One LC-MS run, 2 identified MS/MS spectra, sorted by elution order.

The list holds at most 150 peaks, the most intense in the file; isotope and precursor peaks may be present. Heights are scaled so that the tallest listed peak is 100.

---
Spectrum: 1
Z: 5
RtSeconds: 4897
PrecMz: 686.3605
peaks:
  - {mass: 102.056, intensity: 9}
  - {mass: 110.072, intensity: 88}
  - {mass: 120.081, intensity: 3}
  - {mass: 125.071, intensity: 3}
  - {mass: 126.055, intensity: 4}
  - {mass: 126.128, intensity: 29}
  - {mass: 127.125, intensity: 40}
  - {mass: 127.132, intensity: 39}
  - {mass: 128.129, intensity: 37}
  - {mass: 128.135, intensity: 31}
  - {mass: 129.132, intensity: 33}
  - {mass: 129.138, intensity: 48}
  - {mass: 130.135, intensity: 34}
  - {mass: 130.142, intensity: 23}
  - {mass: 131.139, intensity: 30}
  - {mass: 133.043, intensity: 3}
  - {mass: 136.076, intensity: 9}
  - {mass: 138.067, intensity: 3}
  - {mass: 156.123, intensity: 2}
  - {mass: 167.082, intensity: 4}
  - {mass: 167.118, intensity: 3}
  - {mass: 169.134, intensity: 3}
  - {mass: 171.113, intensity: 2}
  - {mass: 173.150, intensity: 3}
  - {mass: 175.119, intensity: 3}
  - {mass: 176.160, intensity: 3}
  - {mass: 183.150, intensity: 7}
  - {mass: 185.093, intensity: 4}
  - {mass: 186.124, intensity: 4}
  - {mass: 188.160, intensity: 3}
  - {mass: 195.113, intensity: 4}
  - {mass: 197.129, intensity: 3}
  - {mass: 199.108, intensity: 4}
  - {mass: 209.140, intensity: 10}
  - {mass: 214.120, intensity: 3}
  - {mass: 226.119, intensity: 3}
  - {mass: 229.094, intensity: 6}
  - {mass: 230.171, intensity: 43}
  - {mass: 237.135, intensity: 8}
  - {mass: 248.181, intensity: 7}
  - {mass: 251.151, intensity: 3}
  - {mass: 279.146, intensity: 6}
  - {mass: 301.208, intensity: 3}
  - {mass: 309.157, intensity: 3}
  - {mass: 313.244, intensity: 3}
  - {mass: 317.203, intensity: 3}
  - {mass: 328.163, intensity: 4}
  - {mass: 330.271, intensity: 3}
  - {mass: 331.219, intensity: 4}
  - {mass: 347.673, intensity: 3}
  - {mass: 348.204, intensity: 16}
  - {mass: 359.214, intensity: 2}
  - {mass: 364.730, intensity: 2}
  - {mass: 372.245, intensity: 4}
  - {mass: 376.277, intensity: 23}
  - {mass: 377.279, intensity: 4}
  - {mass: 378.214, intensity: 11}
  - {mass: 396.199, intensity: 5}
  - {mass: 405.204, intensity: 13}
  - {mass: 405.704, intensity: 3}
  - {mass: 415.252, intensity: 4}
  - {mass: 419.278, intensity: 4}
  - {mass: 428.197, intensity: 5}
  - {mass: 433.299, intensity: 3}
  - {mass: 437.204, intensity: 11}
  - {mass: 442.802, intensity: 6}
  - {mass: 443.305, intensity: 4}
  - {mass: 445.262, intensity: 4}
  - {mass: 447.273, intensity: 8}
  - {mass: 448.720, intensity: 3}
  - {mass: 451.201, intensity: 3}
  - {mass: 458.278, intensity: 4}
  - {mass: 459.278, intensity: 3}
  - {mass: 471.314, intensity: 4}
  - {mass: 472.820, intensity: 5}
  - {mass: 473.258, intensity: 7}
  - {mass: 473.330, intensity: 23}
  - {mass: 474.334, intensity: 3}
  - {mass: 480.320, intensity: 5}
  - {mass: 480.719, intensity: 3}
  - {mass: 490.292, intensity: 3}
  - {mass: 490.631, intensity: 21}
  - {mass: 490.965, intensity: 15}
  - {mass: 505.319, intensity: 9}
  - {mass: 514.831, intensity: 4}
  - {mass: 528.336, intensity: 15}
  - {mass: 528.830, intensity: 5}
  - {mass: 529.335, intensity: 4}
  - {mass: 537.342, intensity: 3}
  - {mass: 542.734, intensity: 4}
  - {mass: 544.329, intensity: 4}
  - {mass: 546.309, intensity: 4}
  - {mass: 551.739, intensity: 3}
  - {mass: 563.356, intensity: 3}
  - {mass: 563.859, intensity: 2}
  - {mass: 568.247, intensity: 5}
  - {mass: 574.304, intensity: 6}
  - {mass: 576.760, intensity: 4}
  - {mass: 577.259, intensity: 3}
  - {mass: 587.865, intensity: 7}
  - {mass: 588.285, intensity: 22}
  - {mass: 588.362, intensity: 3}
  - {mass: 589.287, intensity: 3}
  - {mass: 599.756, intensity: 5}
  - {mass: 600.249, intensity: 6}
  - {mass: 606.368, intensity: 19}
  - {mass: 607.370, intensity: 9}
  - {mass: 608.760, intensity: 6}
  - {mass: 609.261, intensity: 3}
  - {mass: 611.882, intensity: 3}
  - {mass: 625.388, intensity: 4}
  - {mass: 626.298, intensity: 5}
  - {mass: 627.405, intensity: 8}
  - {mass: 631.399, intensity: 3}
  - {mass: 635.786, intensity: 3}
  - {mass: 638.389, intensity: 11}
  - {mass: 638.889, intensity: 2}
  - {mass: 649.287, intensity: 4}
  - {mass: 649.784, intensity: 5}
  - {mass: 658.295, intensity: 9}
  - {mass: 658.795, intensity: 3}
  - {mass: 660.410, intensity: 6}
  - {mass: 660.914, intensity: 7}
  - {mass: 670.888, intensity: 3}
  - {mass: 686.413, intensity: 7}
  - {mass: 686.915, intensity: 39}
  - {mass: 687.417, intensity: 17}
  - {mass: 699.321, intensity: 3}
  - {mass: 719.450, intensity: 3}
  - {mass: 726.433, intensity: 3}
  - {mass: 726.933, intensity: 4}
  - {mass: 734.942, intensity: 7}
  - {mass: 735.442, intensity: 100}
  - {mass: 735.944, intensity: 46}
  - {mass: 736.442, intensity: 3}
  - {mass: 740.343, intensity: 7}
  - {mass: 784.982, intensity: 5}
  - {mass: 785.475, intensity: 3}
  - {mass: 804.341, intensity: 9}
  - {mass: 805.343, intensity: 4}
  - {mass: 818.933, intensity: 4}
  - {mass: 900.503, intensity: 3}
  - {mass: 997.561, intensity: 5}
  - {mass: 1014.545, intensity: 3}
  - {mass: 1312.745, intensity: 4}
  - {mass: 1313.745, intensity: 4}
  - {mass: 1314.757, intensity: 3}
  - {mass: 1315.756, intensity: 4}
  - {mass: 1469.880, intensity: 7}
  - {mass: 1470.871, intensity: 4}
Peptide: (tmt)-ENDM(ox)S(ph)PSNNVVPIHVPPTTENK(tmt)PK(tmt)
Assignment confidence: 0.95
Calculated monoisotopic mass: 3426.7463 Da
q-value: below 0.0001
Peak labels: 376.277 -> y1; 473.330 -> y2; 472.820 -> y4^2; 537.342 -> y5^2; 587.865 -> y6^2; 638.389 -> y7^2; 458.278 -> y8^3; 1469.880 -> y9; 735.442 -> y9^2; 490.631 -> y9^3; 784.982 -> y10^2; 359.214 -> b1; 473.258 -> b2; 588.285 -> b3; 528.336 -> y5-H2O^2; 528.830 -> y5-NH3^2; 726.433 -> y9-H2O^2; 726.933 -> y9-NH3^2; 804.341 -> b5-H3PO4; 331.219 -> a1; 445.262 -> a2; 167.082 -> internal PS-H2O; 167.118 -> internal PP-CO; 169.134 -> internal VP-CO; 171.113 -> internal PT-CO; 185.093 -> internal PS; 186.124 -> internal NV-CO; 195.113 -> internal PP; 197.129 -> internal VP; 199.108 -> internal PT; 209.140 -> internal HV-CO; 214.120 -> internal NV; 229.094 -> internal NN; 237.135 -> internal HV; 251.151 -> internal IH; 328.163 -> internal NNV; 348.204 -> internal PIH; 447.273 -> internal VPIH; 544.329 -> internal PIHVP; 900.503 -> internal PTTENK(tmt); 102.056 -> imm E; 110.072 -> imm H; 230.171 -> whole tag; 126.128 -> reporter ion; 127.125 -> reporter ion; 127.132 -> reporter ion; 128.129 -> reporter ion; 128.135 -> reporter ion; 129.132 -> reporter ion; 129.138 -> reporter ion; 130.135 -> reporter ion; 130.142 -> reporter ion; 131.139 -> reporter ion; 377.279 -> y1 M+1; 474.334 -> y2 M+1; 490.965 -> y9^3 M+1; 529.335 -> y5-NH3^2 M+1; 588.362 -> y6^2 M+1; 589.287 -> b3 M+1; 638.889 -> y7^2 M+1; 735.944 -> y9^2 M+1; 736.442 -> y9^2 M+2; 805.343 -> b5-H3PO4 M+1

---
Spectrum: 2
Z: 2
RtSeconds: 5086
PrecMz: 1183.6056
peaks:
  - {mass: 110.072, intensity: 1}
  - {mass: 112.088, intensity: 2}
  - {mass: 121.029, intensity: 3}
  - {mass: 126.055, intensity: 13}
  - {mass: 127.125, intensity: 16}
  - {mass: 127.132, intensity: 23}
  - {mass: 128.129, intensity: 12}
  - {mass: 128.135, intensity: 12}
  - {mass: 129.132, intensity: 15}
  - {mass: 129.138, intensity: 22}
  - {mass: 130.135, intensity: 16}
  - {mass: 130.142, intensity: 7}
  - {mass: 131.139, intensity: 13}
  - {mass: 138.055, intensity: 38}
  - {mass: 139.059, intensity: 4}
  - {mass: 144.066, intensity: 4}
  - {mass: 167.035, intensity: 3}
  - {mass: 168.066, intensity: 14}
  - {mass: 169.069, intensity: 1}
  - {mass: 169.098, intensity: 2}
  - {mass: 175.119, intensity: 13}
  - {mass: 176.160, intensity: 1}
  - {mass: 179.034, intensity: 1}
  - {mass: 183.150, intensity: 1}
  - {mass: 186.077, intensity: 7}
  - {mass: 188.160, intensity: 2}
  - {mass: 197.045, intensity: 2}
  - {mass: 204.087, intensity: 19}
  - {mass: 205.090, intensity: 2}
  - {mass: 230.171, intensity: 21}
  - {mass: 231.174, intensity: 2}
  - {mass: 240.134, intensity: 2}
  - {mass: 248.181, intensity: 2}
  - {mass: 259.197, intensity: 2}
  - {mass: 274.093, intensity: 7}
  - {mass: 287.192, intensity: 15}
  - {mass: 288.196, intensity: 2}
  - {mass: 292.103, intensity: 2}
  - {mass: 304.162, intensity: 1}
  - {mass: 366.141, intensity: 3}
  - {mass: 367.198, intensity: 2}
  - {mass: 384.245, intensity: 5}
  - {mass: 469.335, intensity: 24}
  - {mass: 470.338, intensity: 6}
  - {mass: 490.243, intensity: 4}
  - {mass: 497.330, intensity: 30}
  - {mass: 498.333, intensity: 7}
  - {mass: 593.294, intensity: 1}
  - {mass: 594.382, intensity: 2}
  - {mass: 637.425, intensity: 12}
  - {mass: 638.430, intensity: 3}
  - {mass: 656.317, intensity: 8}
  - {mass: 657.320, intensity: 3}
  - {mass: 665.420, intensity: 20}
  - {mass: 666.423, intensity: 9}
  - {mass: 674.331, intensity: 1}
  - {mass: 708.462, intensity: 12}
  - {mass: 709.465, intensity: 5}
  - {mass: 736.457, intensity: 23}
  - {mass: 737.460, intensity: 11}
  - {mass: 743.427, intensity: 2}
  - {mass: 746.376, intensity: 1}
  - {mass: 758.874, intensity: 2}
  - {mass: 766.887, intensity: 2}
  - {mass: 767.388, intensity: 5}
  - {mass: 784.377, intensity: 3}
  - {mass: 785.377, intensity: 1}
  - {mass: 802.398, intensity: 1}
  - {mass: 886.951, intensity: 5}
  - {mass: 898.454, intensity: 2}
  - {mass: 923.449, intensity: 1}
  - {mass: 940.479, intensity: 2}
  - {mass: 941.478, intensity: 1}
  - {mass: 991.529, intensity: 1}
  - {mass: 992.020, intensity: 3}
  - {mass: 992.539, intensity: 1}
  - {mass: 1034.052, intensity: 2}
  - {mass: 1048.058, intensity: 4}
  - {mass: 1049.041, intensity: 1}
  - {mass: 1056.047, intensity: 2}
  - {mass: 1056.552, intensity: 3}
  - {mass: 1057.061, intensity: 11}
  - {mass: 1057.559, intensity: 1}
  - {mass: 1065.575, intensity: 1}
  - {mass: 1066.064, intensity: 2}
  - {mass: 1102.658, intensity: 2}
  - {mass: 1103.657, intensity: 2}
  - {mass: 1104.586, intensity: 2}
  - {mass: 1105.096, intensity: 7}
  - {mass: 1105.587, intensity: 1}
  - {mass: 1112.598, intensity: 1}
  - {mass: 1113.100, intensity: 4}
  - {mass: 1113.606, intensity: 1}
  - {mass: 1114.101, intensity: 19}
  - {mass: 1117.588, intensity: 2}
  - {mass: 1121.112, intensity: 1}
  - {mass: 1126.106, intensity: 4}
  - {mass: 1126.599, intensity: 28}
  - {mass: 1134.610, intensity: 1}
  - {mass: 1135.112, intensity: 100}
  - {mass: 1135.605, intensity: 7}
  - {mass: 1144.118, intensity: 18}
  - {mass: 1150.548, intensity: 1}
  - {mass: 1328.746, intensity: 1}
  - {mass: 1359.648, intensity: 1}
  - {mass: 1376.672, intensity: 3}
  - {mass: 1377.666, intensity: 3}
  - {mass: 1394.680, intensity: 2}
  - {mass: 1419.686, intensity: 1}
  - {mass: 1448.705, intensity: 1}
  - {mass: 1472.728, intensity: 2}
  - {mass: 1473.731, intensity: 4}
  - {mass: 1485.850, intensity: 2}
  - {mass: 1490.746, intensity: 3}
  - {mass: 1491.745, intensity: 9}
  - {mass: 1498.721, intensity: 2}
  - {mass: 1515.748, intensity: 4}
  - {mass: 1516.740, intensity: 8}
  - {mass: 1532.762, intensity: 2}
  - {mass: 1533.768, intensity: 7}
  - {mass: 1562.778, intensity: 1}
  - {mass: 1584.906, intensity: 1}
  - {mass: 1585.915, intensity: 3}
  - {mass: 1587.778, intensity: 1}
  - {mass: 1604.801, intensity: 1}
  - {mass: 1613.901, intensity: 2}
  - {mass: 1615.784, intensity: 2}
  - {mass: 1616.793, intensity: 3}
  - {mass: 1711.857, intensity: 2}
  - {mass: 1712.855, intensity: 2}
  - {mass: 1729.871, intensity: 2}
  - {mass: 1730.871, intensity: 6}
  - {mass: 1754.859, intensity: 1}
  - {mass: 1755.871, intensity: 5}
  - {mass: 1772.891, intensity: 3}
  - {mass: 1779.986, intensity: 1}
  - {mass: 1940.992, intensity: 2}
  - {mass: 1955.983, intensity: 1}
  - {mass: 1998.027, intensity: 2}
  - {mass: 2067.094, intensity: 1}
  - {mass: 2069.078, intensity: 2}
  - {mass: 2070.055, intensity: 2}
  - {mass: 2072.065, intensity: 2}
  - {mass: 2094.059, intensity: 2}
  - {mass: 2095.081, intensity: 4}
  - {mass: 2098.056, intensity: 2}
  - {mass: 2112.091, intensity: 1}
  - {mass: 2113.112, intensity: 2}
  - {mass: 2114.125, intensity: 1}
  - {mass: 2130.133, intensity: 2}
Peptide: (tmt)-GPLPAAPPTAPERQPS(ph)WER
Assignment confidence: 0.99
Calculated monoisotopic mass: 2365.1783 Da
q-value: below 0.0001
Peak labels: 175.119 -> y1; 304.162 -> y2; 490.243 -> y3; 287.192 -> b1; 384.245 -> b2; 497.330 -> b3; 594.382 -> b4; 665.420 -> b5; 736.457 -> b6; 1102.658 -> b10; 1328.746 -> b12; 656.317 -> y5-H3PO4; 784.377 -> y6-H3PO4; 940.479 -> y7-H3PO4; 1532.762 -> y13-H3PO4; 766.887 -> y13-H3PO4^2; 802.398 -> y14-H3PO4^2; 259.197 -> a1; 469.335 -> a3; 637.425 -> a5; 708.462 -> a6; 1134.610 -> precursor-H3PO4^2; 240.134 -> internal PAA; 367.198 -> internal APPT; 593.294 -> internal PPTAPE; 112.088 -> imm R-NH3; 230.171 -> whole tag; 127.125 -> reporter ion; 127.132 -> reporter ion; 128.129 -> reporter ion; 128.135 -> reporter ion; 129.132 -> reporter ion; 129.138 -> reporter ion; 130.135 -> reporter ion; 130.142 -> reporter ion; 131.139 -> reporter ion; 231.174 -> whole tag M+1; 288.196 -> b1 M+1; 470.338 -> a3 M+1; 498.333 -> b3 M+1; 638.430 -> a5 M+1; 657.320 -> y5-H3PO4 M+1; 666.423 -> b5 M+1; 709.465 -> a6 M+1; 737.460 -> b6 M+1; 785.377 -> y6-H3PO4 M+1; 941.478 -> y7-H3PO4 M+1; 1103.657 -> b10 M+1

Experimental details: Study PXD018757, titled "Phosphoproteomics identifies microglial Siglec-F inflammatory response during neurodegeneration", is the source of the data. Sample organism: Mus musculus. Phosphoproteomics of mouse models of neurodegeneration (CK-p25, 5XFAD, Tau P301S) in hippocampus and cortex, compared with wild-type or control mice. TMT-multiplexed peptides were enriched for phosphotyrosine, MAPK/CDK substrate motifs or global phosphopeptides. The sample: method: TMT labelled, phosphopeptide enrichment, LC-MS/MS. The digest was prepared with trypsin. Fragmentation mode: HCD.